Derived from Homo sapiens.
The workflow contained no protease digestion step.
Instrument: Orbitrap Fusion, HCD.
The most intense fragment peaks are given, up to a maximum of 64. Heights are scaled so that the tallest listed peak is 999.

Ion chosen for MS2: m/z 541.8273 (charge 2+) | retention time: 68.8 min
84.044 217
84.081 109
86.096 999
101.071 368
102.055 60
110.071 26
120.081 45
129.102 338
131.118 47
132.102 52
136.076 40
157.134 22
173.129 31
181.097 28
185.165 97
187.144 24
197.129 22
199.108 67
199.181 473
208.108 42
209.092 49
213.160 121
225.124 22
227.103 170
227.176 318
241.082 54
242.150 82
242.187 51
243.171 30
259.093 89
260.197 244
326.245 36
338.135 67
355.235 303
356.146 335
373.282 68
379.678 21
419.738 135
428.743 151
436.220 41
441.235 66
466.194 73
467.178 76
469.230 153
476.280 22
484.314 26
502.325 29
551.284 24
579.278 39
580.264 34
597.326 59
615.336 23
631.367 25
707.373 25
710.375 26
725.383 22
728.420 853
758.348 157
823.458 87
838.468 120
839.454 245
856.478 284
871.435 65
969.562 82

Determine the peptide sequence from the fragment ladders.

Precursor neutral mass is 1081.640 Da (m/z 541.8273, charge state 2+).

y ions in order from the C-terminus, measured from water plus a proton (19.018):
y1 132.102: +113.084 = L/I
y2 260.197: +128.095 = K
y3 373.282: +113.085 = L/I
y4 502.325: +129.043 = E
y5 631.367: +129.042 = E
y6 728.420: +97.053 = P
y7 856.478: +128.058 = Q
y8 969.562: +113.084 = L/I
Whole peptide (MH+) minus the last y ion: 113.09 = L/I

b ions read from the N-terminal end; the starting point is a proton (1.007):
b2 227.176: +226.169 = maybe L/I + L/I
b3 355.235: +128.059 = Q
b ion 710.375: +355.140 = an unresolved gap
b ion 823.458: +113.083 = L/I
Remaining mass between the last b ion and MH+ - H2O: 241.18 = possibly K + L/I

ILQPEEIKL, calculated mass 1081.638 Da, is the peptide that was matched. Note that the steps do not separate L from I.

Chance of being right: 99%
Annotated peaks:
84.044	imm E-18
84.081	imm K-17
86.096	imm L/I
101.071	imm Q
102.055	imm E
132.102	y1
199.108	internal-PE-28
199.181	a2
209.092	internal-PE-18
227.103	internal-PE
227.176	b2
241.082	internal-EE-18
242.150	internal-LQ
242.187	y2-18
243.171	y2-17
259.093	internal-EE
260.197	y2
338.135	internal-PEE-18
355.235	b3
356.146	internal-PEE
373.282	y3
419.738	y7-18^2+
428.743	y7^2+
469.230	internal-PEEI
476.280	b8^2+
484.314	y4-18
502.325	y4
597.326	internal-PEEIK
631.367	y5
710.375	b6
728.420	y6
823.458	b7
838.468	y7-18
839.454	y7-17
856.478	y7
969.562	y8